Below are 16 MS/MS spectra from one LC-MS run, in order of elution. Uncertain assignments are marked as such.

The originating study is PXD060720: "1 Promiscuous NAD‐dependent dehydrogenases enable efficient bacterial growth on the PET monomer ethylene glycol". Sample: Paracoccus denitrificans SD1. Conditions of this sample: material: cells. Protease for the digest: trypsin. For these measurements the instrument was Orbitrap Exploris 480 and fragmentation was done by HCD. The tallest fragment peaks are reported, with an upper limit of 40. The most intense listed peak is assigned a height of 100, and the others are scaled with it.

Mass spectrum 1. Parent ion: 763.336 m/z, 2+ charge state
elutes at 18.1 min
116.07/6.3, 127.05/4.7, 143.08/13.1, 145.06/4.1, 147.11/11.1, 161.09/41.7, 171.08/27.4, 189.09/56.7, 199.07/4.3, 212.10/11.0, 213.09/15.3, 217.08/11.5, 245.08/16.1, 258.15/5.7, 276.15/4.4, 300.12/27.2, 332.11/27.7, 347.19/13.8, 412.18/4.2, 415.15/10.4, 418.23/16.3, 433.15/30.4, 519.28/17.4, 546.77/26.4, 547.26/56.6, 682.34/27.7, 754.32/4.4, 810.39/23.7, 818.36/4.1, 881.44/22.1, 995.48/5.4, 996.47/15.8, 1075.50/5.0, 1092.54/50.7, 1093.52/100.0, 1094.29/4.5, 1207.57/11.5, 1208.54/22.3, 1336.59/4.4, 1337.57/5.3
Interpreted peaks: 147.11 y1 +K, 276.15 y2 +E, 347.19 y3 +A, 418.23 y4 +A, 519.28 y5 +T, 682.34 y6 +Y, 810.39 y7 +Q, 881.44 y8 +A, 996.47 y9 +N[Deamidated], 1093.52 y10 +P, 547.26 y10^2, 1208.54 y11 +D, 1337.57 y12 +E, 189.09 b2 +TS, 433.15 b4 +ED, 258.15 y2-H2O, 1075.50 y10-H2O, 171.08 b2-H2O, 300.12 b3-H2O, 415.15 b4-H2O, 161.09 a2, 754.32 parent-H2O^2, 143.08 int. AA, 199.07 int. SE-H2O, 213.09 int. DP, 217.08 int. SE, 245.08 int. ED, 332.11 int. SED, 412.18 int. PN[Deamidated]AQ
Leading candidate: TSEDPN[Deamidated]AQYTAAEK
Est. probability: 0.98
Could also be: -
Modifications: deamidation on N6

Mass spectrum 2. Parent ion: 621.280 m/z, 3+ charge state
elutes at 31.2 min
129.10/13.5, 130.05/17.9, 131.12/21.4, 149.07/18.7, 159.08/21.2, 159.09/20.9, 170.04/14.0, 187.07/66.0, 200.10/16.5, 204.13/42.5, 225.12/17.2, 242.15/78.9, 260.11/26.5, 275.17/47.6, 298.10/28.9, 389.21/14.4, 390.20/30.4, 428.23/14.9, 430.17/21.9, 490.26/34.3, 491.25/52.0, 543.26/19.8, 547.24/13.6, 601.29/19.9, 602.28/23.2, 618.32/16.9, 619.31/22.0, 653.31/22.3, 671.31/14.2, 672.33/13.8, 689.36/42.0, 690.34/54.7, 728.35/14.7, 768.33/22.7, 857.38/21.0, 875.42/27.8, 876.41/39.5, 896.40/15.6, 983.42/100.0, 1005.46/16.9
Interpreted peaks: 204.13 y2 +GK, 275.17 y3 +A, 390.20 y4 +N[Deamidated], 491.25 y5 +T, 619.31 y6 +Q, 690.34 y7 +A, 876.41 y9 +GE, 1005.46 y10 +E, 242.15 b2 +LQ, 428.23 b3 +W, 543.26 b4 +D, 671.31 b5 +Q, 857.38 b7 +GE, 129.10 y1-H2O, 601.29 y6-H2O, 602.28 y6-NH3, 672.33 y7-H2O, 225.12 b2-NH3, 653.31 b5-H2O, 159.08 int. GE-CO, 187.07 int. GE, 200.10 int. AQ, 430.17 int. QWD, 159.09 W immonium
Leading candidate: LQWDQGEEGEAQTN[Deamidated]AGK
Est. probability: 0.95
Could also be: -
Modifications: deamidation on N14
Protein match: Outer membrane porin (Pden_2763, A1B5Q3)
Species: Paracoccus denitrificans

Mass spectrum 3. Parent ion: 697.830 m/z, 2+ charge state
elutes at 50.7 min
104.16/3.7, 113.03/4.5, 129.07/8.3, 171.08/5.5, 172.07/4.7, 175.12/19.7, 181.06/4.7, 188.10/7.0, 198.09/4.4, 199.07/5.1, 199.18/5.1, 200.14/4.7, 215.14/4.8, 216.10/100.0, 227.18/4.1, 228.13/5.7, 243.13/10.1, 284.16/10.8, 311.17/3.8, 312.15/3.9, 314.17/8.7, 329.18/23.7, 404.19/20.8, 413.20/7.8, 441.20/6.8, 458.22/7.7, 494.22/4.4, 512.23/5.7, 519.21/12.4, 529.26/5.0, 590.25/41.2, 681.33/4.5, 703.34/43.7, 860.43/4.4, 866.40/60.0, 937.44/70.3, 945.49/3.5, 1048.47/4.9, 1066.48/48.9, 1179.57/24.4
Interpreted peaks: 175.12 y1 +R, 404.19 y3 +ND, 519.21 y4 +N[Deamidated], 590.25 y5 +A, 703.34 y6 +I, 866.40 y7 +Y, 937.44 y8 +A, 1066.48 y9 +E, 1179.57 y10 +L, 216.10 b2 +TN, 329.18 b3 +L, 458.22 b4 +E, 529.26 b5 +A, 1048.47 y9-H2O, 198.09 b2-H2O, 199.07 b2-NH3, 311.17 b3-H2O, 312.15 b3-NH3, 441.20 b4-NH3, 512.23 b5-NH3, 188.10 a2, 200.14 int. NL-CO, 215.14 int. LE-CO, 228.13 int. NL, 243.13 int. LE, 314.17 int. LEA
Leading candidate: TNLEAYIAN[Deamidated]NDR
Est. probability: 0.98
Could also be: -
Modifications: deamidation on N9
Protein match: Outer membrane porin (Pden_2763, A1B5Q3)
Species: Paracoccus denitrificans

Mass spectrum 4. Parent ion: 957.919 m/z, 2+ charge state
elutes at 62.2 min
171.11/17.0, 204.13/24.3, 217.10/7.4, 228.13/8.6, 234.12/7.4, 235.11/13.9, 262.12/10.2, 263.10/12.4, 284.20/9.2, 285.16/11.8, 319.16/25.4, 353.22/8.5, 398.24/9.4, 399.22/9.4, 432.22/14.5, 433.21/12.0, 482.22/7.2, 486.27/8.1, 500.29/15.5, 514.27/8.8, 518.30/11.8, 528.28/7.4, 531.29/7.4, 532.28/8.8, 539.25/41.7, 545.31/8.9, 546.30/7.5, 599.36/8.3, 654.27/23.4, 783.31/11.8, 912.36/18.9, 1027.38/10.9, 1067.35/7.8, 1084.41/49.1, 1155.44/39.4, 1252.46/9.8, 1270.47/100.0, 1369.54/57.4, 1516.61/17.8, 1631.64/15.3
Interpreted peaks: 204.13 y2 +GK, 319.16 y3 +D, 482.22 y4 +Y, 539.25 y5 +G, 654.27 y6 +D, 783.31 y7 +E, 912.36 y8 +E, 1027.38 y9 +D, 1084.41 y10 +G, 1155.44 y11 +A, 1270.47 y12 +D, 1369.54 y13 +V, 1516.61 y14 +F, 1631.64 y15 +N[Deamidated], 171.11 b2 +IG, 284.20 b3 +L, 399.22 b4 +N[Deamidated], 546.30 b5 +F, 1252.46 y12-H2O, 528.28 b5-H2O, 518.30 a5, 235.11 int. N[Deamidated]F-CO, 263.10 int. N[Deamidated]F, 433.21 int. GLN[Deamidated]F
Leading candidate: IGLN[Deamidated]FVDAGDEEDGYDGK
Est. probability: 0.65
Could also be: IGLNFVDAGDEEDGYDGK via the M+1 peak 0.30
Protein match: Outer membrane porin (Pden_2763, A1B5Q3)
Species: Paracoccus denitrificans

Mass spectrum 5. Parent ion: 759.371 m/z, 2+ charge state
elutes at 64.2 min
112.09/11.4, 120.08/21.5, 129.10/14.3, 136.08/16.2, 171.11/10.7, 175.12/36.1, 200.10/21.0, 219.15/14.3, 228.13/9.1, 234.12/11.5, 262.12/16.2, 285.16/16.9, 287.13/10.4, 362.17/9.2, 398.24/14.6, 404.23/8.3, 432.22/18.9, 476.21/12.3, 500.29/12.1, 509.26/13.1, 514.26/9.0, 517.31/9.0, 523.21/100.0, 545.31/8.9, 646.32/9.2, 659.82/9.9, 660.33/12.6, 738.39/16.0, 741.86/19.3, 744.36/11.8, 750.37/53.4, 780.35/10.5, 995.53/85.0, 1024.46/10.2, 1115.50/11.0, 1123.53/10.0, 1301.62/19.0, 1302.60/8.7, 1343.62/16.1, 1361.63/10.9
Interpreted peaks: 175.12 y1 +R, 738.39 y6, 995.53 y9 +SGL, 659.82 y12^2 +SVD[Cation:Na], 200.10 b2 +AQ, 287.13 b3 +S, 523.21 b5 +VD[Cation:Na], 780.35 b8 +SGL, 1024.46 b10 +PF, 1123.53 b11 +V, 1343.62 b13 +YG, 1301.62 y12-NH3, 750.37 parent-H2O^2, 171.11 int. GL, 112.09 R-NH3 immonium, 120.08 F immonium, 136.08 Y immonium, 660.33 y12^2 iso1
Leading candidate: AQSVDSGLPFVYGR plus a sodium ion in place of a proton (+21.982 Da), site not determined
Est. probability: 0.90
Could also be: -
Protein match: 3-hydroxy-D-aspartate aldolase (bhcC, A1B8Z1)
Species: Paracoccus denitrificans

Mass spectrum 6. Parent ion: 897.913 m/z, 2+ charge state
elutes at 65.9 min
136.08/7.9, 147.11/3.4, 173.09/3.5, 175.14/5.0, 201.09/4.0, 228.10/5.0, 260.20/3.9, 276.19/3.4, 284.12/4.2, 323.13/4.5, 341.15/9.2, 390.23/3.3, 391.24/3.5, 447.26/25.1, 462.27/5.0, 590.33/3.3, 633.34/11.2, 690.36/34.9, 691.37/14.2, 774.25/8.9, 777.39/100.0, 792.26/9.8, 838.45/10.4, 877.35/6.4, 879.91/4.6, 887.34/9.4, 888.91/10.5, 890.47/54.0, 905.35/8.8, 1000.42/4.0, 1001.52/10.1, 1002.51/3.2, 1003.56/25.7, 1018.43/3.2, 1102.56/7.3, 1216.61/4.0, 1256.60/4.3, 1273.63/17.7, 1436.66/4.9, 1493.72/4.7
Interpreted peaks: 147.11 y1 +K, 260.20 y2 +L, 391.24 y3 +M, 462.27 y4 +A, 590.33 y5 +Q, 691.37 y6 +T, 838.45 y7 +F, 1001.52 y8 +Y, 1102.56 y9 +T, 1216.61 y10 +N, 1273.63 y11 +G, 1493.72 y13 +GY, 201.09 b2 +EA, 1256.60 y11-NH3, 284.12 b3-H2O, 341.15 b4-H2O, 173.09 a2, 888.91 parent-H2O^2, 136.08 Y immonium
Leading candidate: EATGYGNTYFTQAMLK
Est. probability: 0.90
Could also be: -
Modifications: none
Protein match: Glutamate dehydrogenase (Pden_3872, A1B8U4)
Species: Paracoccus denitrificans

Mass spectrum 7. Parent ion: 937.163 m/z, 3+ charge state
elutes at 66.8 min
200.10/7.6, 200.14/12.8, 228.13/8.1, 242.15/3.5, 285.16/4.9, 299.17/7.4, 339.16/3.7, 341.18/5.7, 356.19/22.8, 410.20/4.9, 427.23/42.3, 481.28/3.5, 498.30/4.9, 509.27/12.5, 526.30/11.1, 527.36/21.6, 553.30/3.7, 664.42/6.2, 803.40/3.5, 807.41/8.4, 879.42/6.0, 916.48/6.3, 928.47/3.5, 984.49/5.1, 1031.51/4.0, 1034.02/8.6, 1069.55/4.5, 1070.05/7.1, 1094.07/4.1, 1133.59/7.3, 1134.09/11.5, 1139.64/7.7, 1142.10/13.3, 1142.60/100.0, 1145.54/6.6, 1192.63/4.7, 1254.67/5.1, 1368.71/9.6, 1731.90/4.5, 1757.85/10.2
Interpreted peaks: 527.36 y5, 664.42 y6 +H, 1139.64 y11, 1254.67 y12 +N[Deamidated], 1368.71 y13 +N, 1731.90 y16 +SYI, 1094.07 y21^2, 1142.60 y22^2 +P, 228.13 b2 +NL, 356.19 b3 +Q, 427.23 b4 +A, 526.30 b5 +V, 1133.59 y22-H2O^2, 1134.09 y22-NH3^2, 339.16 b3-NH3, 509.27 b5-NH3, 200.14 a2, 498.30 a5, 200.10 int. QA, 242.15 int. LQ, 299.17 int. QAV, 553.30 int. PPTGSI
Leading candidate: NLQAVPPTGSISYINN[Deamidated]STSSIHPIVAK
Est. probability: 0.85
Could also be: another sequence or form 0.15
Modifications: deamidation on N16
Protein match: Ribonucleoside-diphosphate reductase (Pden_4377, A1BA97)
Species: Paracoccus denitrificans

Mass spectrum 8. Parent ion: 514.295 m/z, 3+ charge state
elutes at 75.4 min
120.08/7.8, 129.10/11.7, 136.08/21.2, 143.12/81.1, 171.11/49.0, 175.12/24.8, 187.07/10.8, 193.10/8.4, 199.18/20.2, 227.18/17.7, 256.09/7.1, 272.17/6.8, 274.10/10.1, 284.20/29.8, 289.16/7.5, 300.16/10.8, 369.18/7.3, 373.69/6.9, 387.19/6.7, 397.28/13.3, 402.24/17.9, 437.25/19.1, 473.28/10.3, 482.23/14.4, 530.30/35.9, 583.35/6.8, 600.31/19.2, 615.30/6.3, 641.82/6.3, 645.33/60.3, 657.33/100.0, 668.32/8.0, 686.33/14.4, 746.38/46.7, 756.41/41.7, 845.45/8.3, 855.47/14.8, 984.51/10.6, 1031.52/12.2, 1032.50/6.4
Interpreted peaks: 175.12 y1 +R, 289.16 y2 +N, 402.24 y3 +L, 473.28 y4 +A, 530.30 y5 +G, 645.33 y6 +N[Deamidated], 746.38 y7 +T, 373.69 y7^2, 845.45 y8 +V, 1031.52 y10 +GE, 171.11 b2 +AV, 284.20 b3 +L, 397.28 b4 +L, 143.12 a2, 187.07 int. GE, 199.18 int. LL-CO, 227.18 int. LL, 256.09 int. TN[Deamidated]G-H2O, 274.10 int. TN[Deamidated]G, 300.16 int. LGE, 387.19 int. GEVT
Leading candidate: AVLLLGEVTN[Deamidated]GALNR
Est. probability: 0.99
Could also be: -
Modifications: deamidation on N10
Protein match: Electron transfer flavoprotein subunit alpha (etfA, P38974)
Species: Paracoccus denitrificans

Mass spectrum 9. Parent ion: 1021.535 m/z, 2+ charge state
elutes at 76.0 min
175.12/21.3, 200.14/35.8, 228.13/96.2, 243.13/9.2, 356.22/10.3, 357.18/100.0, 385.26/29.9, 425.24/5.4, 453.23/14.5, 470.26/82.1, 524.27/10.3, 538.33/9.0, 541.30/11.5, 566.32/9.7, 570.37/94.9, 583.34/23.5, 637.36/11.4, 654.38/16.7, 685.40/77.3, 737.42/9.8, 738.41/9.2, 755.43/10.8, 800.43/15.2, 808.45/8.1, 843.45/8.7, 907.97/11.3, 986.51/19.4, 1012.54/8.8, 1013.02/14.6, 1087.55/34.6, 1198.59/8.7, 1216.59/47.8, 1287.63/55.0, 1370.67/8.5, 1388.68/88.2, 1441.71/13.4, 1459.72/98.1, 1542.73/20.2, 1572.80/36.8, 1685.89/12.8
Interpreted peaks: 175.12 y1 +R, 385.26 y3 +PI, 570.37 y5 +GK, 685.40 y6 +N[Deamidated], 800.43 y7 +D, 986.51 y8 +W, 1087.55 y9 +T, 1216.59 y10 +E, 1287.63 y11 +A, 1388.68 y12 +T, 1459.72 y13 +A, 1572.80 y14 +L, 1685.89 y15 +L, 843.45 y15^2, 907.97 y16^2 +E, 228.13 b2 +NL, 357.18 b3 +E, 470.26 b4 +L, 583.34 b5 +L, 654.38 b6 +A, 755.43 b7 +T, 1198.59 y10-H2O, 1370.67 y12-H2O, 1441.71 y13-H2O, 453.23 b4-NH3, 566.32 b5-NH3, 637.36 b6-NH3, 737.42 b7-H2O, 738.41 b7-NH3, 808.45 b8-H2O, 200.14 a2, 1012.54 parent-H2O^2, 1013.02 parent-NH3^2, 243.13 int. LE, 356.22 int. LEL
Leading candidate: NLELLATAETWDN[Deamidated]GKPIR
Est. probability: 0.99
Could also be: -
Modifications: deamidation on N13
Protein match: Aldehyde dehydrogenase (adh, A1B4L2)
Species: Paracoccus denitrificans

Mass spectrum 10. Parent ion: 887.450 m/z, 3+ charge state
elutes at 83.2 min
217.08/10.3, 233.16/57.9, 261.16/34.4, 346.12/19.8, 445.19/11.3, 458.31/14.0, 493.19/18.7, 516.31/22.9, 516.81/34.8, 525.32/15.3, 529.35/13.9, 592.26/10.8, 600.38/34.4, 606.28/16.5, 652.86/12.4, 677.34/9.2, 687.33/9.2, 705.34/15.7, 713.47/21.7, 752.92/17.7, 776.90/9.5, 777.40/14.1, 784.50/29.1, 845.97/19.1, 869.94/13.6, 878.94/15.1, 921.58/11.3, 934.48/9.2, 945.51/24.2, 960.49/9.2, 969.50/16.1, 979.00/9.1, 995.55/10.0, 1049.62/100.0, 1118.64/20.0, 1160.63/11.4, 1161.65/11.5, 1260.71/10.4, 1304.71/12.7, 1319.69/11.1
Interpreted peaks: 458.31 y4, 529.35 y5 +A, 600.38 y6 +A, 713.47 y7 +I, 784.50 y8 +A, 1049.62 y10 +QH, 525.32 y10^2, 261.16 b2 +IF, 606.28 b5 +TDE, 705.34 b6 +V, 516.81 y10-NH3^2, 677.34 y13-NH3^2, 776.90 y15-H2O^2, 869.94 y17-H2O^2, 969.50 y19-H2O^2, 687.33 b6-H2O, 233.16 a2, 217.08 int. TD, 346.12 int. TDE, 445.19 int. TDEV, 493.19 int. FTDE, 777.40 y15-H2O^2 iso1
Leading candidate: IFTDEVAQSVSIGEC[+31.9898]QHAIAAGLIR
Est. probability: 0.35
Could also be: another sequence or form 0.65

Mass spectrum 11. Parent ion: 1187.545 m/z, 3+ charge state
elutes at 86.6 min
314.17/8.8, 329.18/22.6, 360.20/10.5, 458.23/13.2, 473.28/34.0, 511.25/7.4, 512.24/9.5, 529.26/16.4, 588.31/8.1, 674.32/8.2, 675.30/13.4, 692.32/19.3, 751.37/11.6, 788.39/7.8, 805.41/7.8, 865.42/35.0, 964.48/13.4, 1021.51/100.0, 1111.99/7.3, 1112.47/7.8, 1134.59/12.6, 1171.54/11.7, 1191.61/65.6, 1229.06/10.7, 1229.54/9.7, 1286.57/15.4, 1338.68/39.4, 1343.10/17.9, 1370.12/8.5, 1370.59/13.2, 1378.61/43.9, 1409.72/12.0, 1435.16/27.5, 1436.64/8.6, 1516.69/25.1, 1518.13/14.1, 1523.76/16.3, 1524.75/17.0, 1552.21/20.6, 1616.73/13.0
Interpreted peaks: 360.20 y4, 473.28 y5 +L, 588.31 y6 +D, 751.37 y7 +Y, 865.42 y8 +N, 964.48 y9 +V, 1021.51 y10 +G, 511.25 y10^2, 1134.59 y11 +I, 1191.61 y12 +G, 1338.68 y13 +F, 1409.72 y14 +A, 1523.76 y15 +N, 1171.54 y22^2, 1229.06 y23^2 +D, 1343.10 y25^2 +NN, 1378.61 y26^2 +A, 1435.16 y27^2 +I, 1516.69 y28^2 +Y, 1552.21 y29^2 +A, 1616.73 y30^2 +E, 329.18 b3 +TNL, 458.23 b4 +E, 529.26 b5 +A, 692.32 b6 +Y, 805.41 b7 +I, 1111.99 b20^2, 1370.12 y26-NH3^2, 512.24 b5-NH3, 674.32 b6-H2O, 675.30 b6-NH3, 788.39 b7-NH3, 314.17 int. LEA, 1524.75 y15 iso1
Leading candidate: TNLEAYIANNDRDSN[Deamidated]ETDNAFGIGVNYDLGGAR
Est. probability: 0.70
Could also be: TNLEAYIANNDRDSNETDN[Deamidated]AFGIGVNYDLGGAR 0.15; another sequence or form 0.15
Protein match: Outer membrane porin (Pden_2763, A1B5Q3)
Species: Paracoccus denitrificans

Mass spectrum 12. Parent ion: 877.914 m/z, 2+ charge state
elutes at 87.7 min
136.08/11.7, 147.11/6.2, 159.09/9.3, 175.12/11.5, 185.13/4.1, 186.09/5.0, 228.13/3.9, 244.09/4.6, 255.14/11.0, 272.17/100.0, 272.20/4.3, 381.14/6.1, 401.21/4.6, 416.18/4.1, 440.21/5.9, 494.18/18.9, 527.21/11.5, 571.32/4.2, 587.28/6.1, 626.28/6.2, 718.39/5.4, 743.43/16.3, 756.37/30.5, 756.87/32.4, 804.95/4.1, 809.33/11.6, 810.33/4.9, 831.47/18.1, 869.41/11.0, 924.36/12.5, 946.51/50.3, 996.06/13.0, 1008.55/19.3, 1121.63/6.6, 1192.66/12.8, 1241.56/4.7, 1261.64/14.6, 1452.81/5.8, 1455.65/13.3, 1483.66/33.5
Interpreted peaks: 175.12 y1 +R, 272.17 y2 +P, 401.21 y3 +E, 571.32 y5 +GL, 718.39 y6 +F, 831.47 y7 +I, 946.51 y8 +D, 1261.64 y11 +LSD, 756.37 y13^2 +ID[Cation:Na], 244.09 b3 +AGD, 494.18 b5 +ID[Cation:Na], 809.33 b8 +LSD, 924.36 b9 +D, 1483.66 b14, 255.14 y2-NH3, 1455.65 a14, 869.41 parent-NH3^2, 756.87 y13^2 iso1
Leading candidate: AGDIDLSDDIFGLEPR, carrying a sodium ion in place of a proton (+21.982 Da) at an undetermined site
Est. probability: 0.90
Could also be: -
Protein match: Large ribosomal subunit protein uL4 (rplD, A1B028)
Species: Paracoccus denitrificans

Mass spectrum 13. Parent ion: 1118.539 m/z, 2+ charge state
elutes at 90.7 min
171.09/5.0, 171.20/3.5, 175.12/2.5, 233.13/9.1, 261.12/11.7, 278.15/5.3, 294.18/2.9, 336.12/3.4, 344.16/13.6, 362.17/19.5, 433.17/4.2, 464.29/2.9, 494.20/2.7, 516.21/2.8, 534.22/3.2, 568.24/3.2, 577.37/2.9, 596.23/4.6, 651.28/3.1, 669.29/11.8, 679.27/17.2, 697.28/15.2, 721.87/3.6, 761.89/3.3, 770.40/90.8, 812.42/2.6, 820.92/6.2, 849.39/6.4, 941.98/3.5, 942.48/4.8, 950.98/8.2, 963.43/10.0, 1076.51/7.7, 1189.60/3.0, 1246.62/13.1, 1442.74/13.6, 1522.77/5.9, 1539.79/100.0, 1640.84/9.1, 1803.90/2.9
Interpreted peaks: 175.12 y1 +R, 494.20 y4 +SCE, 849.39 y8, 963.43 y9 +N, 1076.51 y10 +I, 1189.60 y11 +L, 1246.62 y12 +G, 1442.74 y14 +PV, 721.87 y14^2, 1539.79 y15 +P, 770.40 y15^2, 1640.84 y16 +T, 820.92 y16^2, 1803.90 y17 +Y, 950.98 y18^2 +P, 336.12 b3 +N[+0.9840]GY, 433.17 b4 +P, 596.23 b5 +Y, 697.28 b6 +T, 1522.77 y15-NH3, 761.89 y15-NH3^2, 941.98 y18-H2O^2, 568.24 a5, 669.29 a6, 233.13 int. YP-CO, 261.12 int. YP, 294.18 int. PPV, 344.16 int. PYT-H2O, 362.17 int. PYT, 464.29 int. PPVGL, 577.37 int. PPVGLI, 942.48 y18-H2O^2 iso1
Leading candidate: N[+0.9840]GYPYTPPVGLINGLNASCER
Est. probability: 0.85
Could also be: another sequence or form 0.15
Protein match: L-aspartate--glyoxylate aminotransferase (bhcA, A1B8Z3)
Species: Paracoccus denitrificans

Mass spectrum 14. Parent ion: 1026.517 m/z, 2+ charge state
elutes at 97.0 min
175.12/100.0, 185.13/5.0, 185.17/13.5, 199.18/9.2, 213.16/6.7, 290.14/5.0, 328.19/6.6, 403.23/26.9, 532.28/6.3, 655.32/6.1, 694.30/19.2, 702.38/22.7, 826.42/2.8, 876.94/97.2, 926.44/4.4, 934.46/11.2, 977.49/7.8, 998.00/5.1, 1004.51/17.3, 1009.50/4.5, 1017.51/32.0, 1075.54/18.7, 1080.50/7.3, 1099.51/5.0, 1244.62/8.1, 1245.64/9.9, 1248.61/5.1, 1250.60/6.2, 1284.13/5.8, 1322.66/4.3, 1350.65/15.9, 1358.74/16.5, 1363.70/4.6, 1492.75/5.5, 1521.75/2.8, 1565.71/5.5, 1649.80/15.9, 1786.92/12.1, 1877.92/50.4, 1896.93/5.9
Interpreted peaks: 175.12 y1 +R, 290.14 y2 +D, 403.23 y3 +L, 532.28 y4 +E, 702.38 y6 +AV, 1075.54 y9 +PFE, 1245.64 y11 +GL, 1358.74 y12 +L, 826.42 y15^2 +AAE[Cation:Na], 876.94 y16^2 +T, 934.46 y17^2 +D, 185.13 b2 +LA, 694.30 b7, 977.49 b10 +LGL, 1350.65 b13 +PFE, 1649.80 b16 +AVE, 1877.92 b18 +LD, 1322.66 a13, 1017.51 parent-H2O^2
Leading candidate: LADTAAELGLPFEAVELDR plus a sodium ion in place of a proton (+21.982 Da), site not determined
Est. probability: 0.90
Could also be: -
Protein match: Iminosuccinate reductase (bhcD, A1B8Z0)
Species: Paracoccus denitrificans

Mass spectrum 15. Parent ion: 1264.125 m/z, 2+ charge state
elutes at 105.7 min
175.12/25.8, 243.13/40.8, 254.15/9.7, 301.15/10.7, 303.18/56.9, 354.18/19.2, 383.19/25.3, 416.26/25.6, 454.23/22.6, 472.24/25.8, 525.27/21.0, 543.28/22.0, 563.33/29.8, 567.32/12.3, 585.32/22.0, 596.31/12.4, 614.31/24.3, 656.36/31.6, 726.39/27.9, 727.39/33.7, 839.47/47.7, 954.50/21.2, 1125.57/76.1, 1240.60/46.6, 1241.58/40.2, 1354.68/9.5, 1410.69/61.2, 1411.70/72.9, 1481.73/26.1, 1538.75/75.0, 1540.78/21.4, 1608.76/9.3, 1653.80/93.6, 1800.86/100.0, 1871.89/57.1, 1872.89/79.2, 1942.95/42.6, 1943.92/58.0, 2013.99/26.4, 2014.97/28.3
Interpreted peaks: 175.12 y1 +R, 303.18 y3 +GA, 416.26 y4 +L, 563.33 y5 +F, 726.39 y6 +Y, 839.47 y7 +I, 954.50 y8 +D, 1125.57 y10 +GN, 1240.60 y11 +D, 1410.69 y13 +GI, 1481.73 y14 +A, 1538.75 y15 +G, 1653.80 y16 +N[Deamidated], 1800.86 y17 +F, 1871.89 y18 +A, 1942.95 y19 +A, 243.13 b2 +LE, 585.32 b6, 656.36 b7 +A, 727.39 b8 +A, 567.32 b6-H2O, 301.15 int. SAAA, 1411.70 y13 iso1, 1872.89 y18 iso1
Leading candidate: LELSAAAAFN[Deamidated]GAGIDGNDIYFLGAR
Est. probability: 0.99
Could also be: -
Modifications: deamidation on N10
Protein match: Outer membrane porin (Pden_2763, A1B5Q3)
Species: Paracoccus denitrificans

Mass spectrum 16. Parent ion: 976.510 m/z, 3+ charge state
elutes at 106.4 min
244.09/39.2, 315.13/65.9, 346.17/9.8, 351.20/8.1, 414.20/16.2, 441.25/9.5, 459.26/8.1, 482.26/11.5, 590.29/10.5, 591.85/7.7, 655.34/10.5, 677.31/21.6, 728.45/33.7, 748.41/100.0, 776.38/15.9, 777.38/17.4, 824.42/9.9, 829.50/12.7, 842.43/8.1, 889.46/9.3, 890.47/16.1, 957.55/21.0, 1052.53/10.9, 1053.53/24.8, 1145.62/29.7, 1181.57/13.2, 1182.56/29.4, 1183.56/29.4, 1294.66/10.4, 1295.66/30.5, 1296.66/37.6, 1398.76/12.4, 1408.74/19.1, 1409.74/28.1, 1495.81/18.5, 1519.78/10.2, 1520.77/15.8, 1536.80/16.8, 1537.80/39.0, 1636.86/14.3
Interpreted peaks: 728.45 y6, 829.50 y7 +T, 957.55 y9 +GA, 1145.62 y11 +GM, 1398.76 y14 +PGV, 1495.81 y15 +P, 748.41 y15^2, 459.26 b4, 1636.86 y17-NH3, 441.25 b4-H2O, 351.20 int. PPGV, 482.26 int. PGDVI
Leading candidate: LMTLMPGDVITTGTPPGVGMGATPPVFLR via the M+1 peak
Est. probability: 0.90
Could also be: -
Modifications: none
Protein match: 5-carboxymethyl-2-hydroxymuconate delta-isomerase (Pden_2753, A1B5P3)
Species: Paracoccus denitrificans